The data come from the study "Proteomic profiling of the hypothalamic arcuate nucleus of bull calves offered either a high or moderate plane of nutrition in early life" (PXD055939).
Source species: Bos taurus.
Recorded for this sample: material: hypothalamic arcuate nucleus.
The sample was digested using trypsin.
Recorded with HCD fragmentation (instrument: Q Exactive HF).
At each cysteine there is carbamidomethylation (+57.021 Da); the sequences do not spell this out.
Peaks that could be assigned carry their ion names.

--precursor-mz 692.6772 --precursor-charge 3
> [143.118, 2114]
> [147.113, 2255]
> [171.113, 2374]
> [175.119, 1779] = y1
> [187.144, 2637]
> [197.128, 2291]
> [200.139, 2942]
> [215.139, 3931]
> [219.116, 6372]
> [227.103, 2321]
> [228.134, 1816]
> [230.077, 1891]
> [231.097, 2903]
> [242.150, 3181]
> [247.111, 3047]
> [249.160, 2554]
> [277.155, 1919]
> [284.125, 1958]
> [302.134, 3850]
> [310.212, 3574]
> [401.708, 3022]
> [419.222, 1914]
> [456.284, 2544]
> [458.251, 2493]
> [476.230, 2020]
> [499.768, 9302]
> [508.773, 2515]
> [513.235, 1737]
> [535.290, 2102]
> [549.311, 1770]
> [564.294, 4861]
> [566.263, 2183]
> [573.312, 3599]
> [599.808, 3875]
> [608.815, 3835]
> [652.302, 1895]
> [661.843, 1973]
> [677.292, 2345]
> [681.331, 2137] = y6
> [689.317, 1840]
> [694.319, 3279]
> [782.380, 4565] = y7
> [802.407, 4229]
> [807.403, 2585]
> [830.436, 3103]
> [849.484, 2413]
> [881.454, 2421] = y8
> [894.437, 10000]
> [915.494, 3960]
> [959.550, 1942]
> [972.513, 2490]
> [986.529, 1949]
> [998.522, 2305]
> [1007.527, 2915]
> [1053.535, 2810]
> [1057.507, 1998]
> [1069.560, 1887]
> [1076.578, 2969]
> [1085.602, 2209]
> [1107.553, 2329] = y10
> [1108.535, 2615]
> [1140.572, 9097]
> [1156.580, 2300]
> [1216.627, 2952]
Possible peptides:
1. QPALSAACLGPEVTTQYGGR | 0.90
Modified residues: only the fixed ones
Elemental formula: C88H142N26O30S
Mass error: -0.4 ppm
Intensity explained: 7%
Protein match: Acylamino-acid-releasing enzyme (APEH, P80227)
Taxon: Bos taurus
Order taken from the database: Q1-G10, P11-E12, T15-G19